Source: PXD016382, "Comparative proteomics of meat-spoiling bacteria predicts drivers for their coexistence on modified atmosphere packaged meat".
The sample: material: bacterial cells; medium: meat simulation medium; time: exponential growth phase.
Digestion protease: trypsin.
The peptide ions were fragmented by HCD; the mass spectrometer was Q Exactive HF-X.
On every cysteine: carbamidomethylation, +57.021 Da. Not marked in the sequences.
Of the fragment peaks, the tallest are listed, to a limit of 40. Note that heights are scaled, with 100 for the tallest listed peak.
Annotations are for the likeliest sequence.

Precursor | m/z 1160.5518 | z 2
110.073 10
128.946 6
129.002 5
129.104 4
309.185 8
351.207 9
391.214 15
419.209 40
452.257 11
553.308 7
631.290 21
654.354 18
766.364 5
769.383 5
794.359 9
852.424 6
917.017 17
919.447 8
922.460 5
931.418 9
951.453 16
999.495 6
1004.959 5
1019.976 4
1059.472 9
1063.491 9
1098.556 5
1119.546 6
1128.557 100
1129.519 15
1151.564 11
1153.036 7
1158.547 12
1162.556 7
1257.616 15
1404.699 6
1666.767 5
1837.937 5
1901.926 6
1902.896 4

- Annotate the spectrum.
  351.207 y3 +GFK | 452.257 y4 +T | 553.308 y5 +T | 654.354 y6 +T | 769.383 y7 +D | 1063.491 y9 +FM[+15.9949] | 1162.556 y10 +V | 951.453 y16(2+) | 1019.976 y17(2+) +H | 419.209 b4 | 631.290 b6 +PD | 794.359 b7 +Y | 931.418 b8 +H | 1059.472 b9 +Q | 1158.547 b10 +V | 1257.616 b11 +V | 1404.699 b12 +F | 1666.767 b14 +M[+15.9949]D | 129.104 y1-H2O | 852.424 y8-CH4SO | 999.495 y9-CH4SO | 1098.556 y10-CH4SO | 919.447 y16-CH4SO(2+) | 1004.959 b18-H2O(2+) | 391.214 a4 | 766.364 a7 | 1128.557 precursor-CH4SO(2+) | 110.073 H immonium

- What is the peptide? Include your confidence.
  [-17.0265]-QGIHPDYHQVVFM[+15.9949]DTTTGFK (0.99)